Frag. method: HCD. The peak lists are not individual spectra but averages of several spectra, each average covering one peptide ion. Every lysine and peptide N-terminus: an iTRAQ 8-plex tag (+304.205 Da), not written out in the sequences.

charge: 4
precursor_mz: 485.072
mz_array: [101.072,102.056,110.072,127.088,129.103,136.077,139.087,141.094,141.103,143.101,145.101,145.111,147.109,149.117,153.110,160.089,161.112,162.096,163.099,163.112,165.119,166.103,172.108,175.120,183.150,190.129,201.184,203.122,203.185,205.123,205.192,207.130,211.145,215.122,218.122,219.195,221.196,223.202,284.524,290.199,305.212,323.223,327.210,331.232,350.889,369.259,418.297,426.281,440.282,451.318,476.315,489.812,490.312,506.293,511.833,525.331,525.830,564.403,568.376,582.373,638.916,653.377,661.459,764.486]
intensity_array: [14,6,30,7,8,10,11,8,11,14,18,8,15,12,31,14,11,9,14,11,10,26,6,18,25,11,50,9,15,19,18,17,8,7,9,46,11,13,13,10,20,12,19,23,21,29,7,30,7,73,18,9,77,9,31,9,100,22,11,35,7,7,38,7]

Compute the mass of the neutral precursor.
It comes to 1936.259 Da, via (m/z − 1.00728) × 4.

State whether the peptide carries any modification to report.
No modifications to list.

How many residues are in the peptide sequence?
Its length is 9 residues.

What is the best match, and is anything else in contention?
KNQAILPLK, probability 0.99

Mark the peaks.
{"101.072": "imm. Q", "305.212": "intact tag", "331.232": "y3++", "369.259": "b1++", "426.281": "b2++", "451.318": "y1", "490.312": "b3++", "525.830": "b4++", "564.403": "y2", "582.373": "b5++", "638.916": "b6++", "661.459": "y3"}

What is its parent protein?
DNA gyrase subunit B (gyrB, P0AES6), residues 439 to 447.

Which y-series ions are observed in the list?
y1, y2 and y3.

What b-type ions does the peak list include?
b1, b2, b3, b4, b5 and b6.